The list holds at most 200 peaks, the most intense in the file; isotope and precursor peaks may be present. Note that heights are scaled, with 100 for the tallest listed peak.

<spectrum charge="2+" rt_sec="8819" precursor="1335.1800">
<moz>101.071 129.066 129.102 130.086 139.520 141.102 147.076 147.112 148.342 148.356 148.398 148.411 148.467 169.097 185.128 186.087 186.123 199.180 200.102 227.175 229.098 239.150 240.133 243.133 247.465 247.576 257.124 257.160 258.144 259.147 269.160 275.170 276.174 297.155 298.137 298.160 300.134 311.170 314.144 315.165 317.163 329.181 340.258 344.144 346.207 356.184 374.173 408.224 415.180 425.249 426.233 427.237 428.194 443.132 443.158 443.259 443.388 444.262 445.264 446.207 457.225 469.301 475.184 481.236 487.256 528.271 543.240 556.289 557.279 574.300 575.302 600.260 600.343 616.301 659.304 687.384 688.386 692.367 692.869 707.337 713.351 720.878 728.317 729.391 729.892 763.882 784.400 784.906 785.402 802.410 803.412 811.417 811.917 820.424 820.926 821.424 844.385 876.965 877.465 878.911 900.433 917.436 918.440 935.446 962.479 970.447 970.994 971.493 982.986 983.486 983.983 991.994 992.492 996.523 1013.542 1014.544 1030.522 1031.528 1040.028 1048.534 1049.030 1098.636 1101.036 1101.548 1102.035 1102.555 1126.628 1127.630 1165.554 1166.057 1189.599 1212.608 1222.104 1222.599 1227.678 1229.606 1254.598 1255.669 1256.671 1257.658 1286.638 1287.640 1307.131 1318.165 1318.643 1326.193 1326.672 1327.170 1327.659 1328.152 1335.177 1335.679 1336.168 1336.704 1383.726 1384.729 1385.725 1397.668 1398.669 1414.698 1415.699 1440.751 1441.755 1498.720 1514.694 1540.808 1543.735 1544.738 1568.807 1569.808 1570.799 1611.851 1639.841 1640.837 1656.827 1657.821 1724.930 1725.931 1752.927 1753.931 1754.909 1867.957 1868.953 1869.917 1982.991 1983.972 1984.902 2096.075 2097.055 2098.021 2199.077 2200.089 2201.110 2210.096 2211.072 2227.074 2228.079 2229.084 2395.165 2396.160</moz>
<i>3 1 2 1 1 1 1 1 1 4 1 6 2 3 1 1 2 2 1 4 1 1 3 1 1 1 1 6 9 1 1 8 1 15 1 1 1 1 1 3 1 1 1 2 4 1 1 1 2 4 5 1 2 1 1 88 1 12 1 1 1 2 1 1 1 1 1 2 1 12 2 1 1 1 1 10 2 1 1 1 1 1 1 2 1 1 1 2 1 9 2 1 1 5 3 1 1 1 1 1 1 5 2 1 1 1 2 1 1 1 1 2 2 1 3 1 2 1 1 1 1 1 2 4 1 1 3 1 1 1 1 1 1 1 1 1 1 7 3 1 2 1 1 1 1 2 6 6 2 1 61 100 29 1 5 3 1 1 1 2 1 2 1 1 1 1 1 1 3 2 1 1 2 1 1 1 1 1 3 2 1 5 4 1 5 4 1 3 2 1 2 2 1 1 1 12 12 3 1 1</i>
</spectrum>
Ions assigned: 147.11 y1, 275.17 y2, 346.21 y3, 443.26 y4, 574.30 y5, 687.38 y6, 802.41 y7, 917.44 y8, 1030.52 y9, 1101.55 y10, 1229.61 y11, 1286.64 y12, 1414.70 y13, 1543.74 y14, 1656.83 y15, 970.99 y17²⁺, 1101.04 y19²⁺, 1165.55 y20²⁺, 1222.10 y21²⁺, 227.18 b2, 340.26 b3, 469.30 b4, 600.34 b5, 1013.54 b8, 1126.63 b9, 1255.67 b10, 1383.73 b11, 692.37 b11²⁺, 1440.75 b12, 720.88 b12²⁺, 1568.81 b13, 784.91 b13²⁺, 1639.84 b14, 820.42 b14²⁺, 1752.93 b15, 876.97 b15²⁺, 1867.96 b16, 1982.99 b17, 991.99 b17²⁺, 2096.08 b18, 1048.53 b18²⁺, 129.10 y1-H2O, 130.09 y1-NH3, 257.16 y2-H2O, 258.14 y2-NH3, 329.18 y3-NH3, 425.25 y4-H2O, 426.23 y4-NH3, 557.28 y5-NH3, 784.40 y7-H2O, 1397.67 y13-NH3, 962.48 y17-NH3²⁺, 996.52 b8-NH3, 811.42 b14-H2O²⁺, 811.92 b14-NH3²⁺, 982.99 b17-H2O²⁺, 1040.03 b18-NH3²⁺, 199.18 a2, 1098.64 a9, 1227.68 a10, 1540.81 a13, 1611.85 a14, 1724.93 a15, 1326.67 precursor-NH3²⁺, 1335.18 precursor²⁺, 141.10 int(PA-CO), 169.10 int(PA), 185.13 int(AI), 186.09 int(QG), 200.10 int(QA), 229.10 int(MP), 243.13 int(IE), 257.12 int(GQA), 297.16 int(PAQ), 314.14 int(QGQ), 344.14 int(IDD), 374.17 int(IEM), 415.18 int(AIDD), 428.19 int(MPAQ), 457.23 int(IDDL), 475.18 int(DDLM), 487.26 int(LIEM), 101.07 immonium Q, 259.15 y2-NH3 M+1, 276.17 y2 M+1, 298.16 int(PAQ) M+1, 427.24 y4-NH3 M+1, 444.26 y4 M+1, 445.26 y4 M+2, 575.30 y5 M+1, 688.39 y6 M+1, 692.87 b11²⁺ M+1, 785.40 b13²⁺ M+1, 803.41 y7 M+1, 820.93 b14²⁺ M+1, 821.42 b14²⁺ M+2, 877.47 b15²⁺ M+1, 918.44 y8 M+1, 971.49 y17²⁺ M+1, 983.49 b17-H2O²⁺ M+1, 983.98 b17-H2O²⁺ M+2, 992.49 b17²⁺ M+1, 1014.54 b8 M+1, 1031.53 y9 M+1, 1049.03 b18²⁺ M+1, 1102.56 y10 M+1, 1127.63 b9 M+1, 1166.06 y20²⁺ M+1, 1222.60 y21²⁺ M+1, 1256.67 b10 M+1, 1287.64 y12 M+1, 1327.17 precursor-NH3²⁺ M+1, 1335.68 precursor²⁺ M+1, 1384.73 b11 M+1, 1385.73 b11 M+2, 1398.67 y13-NH3 M+1, 1415.70 y13 M+1, 1441.76 b12 M+1, 1544.74 y14 M+1, 1569.81 b13 M+1, 1570.80 b13 M+2, 1640.84 b14 M+1, 1657.82 y15 M+1, 1725.93 a15 M+1, 1753.93 b15 M+1, 1868.95 b16 M+1
Match: LLIEMEQRLEQGQAIDDLMPAQK
Probability correct: 0.99
PTMs: none
Monoisotopic mass: 2668.3564 Da
Error: -4.1 ppm
Protein: Creatine kinase B-type (CKB, P12277)
Taxon: Homo sapiens
Measured neutral mass: 2668.345 Da

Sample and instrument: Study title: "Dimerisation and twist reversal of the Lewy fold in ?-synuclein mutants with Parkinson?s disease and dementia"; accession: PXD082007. Sample organism: Homo sapiens. Recorded for this sample: material: brain; extract: sarkosyl-insoluble fraction; method: label-free LC-MS/MS, Q Exactive Plus. Digestion: trypsin. Ions fragmented via HCD.